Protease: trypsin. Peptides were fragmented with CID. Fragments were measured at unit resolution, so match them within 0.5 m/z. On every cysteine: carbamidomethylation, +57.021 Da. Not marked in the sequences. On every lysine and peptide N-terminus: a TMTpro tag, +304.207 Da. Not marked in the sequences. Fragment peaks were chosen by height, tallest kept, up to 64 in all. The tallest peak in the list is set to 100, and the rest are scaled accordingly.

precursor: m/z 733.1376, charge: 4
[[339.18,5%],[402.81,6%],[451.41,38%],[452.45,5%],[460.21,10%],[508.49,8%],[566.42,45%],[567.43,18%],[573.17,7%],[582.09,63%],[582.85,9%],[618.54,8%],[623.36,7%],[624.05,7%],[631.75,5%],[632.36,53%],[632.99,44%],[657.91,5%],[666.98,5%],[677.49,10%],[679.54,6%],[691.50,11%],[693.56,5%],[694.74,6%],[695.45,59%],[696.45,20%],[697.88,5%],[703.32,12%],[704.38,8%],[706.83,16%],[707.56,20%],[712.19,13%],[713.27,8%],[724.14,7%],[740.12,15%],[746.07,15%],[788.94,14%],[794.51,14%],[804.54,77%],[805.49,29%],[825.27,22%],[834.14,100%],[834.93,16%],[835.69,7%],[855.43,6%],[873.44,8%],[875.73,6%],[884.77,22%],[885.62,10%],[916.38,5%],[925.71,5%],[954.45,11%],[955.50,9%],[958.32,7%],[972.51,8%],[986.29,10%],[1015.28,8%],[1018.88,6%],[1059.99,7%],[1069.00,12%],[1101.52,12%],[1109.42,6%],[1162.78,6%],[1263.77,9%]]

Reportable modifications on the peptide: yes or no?
No.

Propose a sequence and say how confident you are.
SLADLPNFTPFPDEWTVEDK (confidence 99%)

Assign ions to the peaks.
834.14 y11 2+, 804.54 b5, 582.09 b8 2+, 695.45 y3, 632.36 b9 2+, 566.42 y2, 451.41 y1, 805.49 b5 M+1, 884.77 y12 2+, 696.45 y3 M+1, 567.43 y2 M+1, 794.51 y4, 712.19 y9 2+, 1069.00 b16 2+, 691.50 b4, 677.49 y3-H2O, 1263.77 b9, 1015.28 y14 2+, 958.32 y13 2+, 1162.78 b8, 452.45 y1 M+1

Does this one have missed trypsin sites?
No site was missed.

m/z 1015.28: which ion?
At m/z 1015.28: y14 2+, corresponding to the last 14 residues (NFTPFPDEWTVEDK), charge 2+.